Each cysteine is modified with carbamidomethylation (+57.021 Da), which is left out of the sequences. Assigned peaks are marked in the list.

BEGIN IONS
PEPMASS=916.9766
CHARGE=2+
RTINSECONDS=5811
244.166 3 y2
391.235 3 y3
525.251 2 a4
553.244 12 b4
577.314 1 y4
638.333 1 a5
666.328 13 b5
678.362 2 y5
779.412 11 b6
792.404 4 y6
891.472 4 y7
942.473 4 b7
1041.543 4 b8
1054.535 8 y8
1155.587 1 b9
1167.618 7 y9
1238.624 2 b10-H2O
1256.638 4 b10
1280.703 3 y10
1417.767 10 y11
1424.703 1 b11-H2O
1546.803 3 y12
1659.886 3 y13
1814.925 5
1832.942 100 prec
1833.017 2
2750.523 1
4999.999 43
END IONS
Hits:
  [Acetyl]-MLEHLIYVNTWFPK 0.99
Mods: acetylation on the N-terminus
Calculated mass: 1831.9331 Da
Error: +3.0 ppm
Matched intensity: 80%
Observed mass: 1831.939 Da

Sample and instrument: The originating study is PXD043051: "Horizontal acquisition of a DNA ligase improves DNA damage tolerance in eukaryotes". The material is from Adineta vaga. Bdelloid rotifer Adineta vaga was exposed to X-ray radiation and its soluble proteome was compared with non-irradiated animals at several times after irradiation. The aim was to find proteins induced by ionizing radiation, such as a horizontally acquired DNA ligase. The sample: material: whole animal soluble protein extract. The peptides result from digestion with trypsin. Acquired on timsTOF Pro.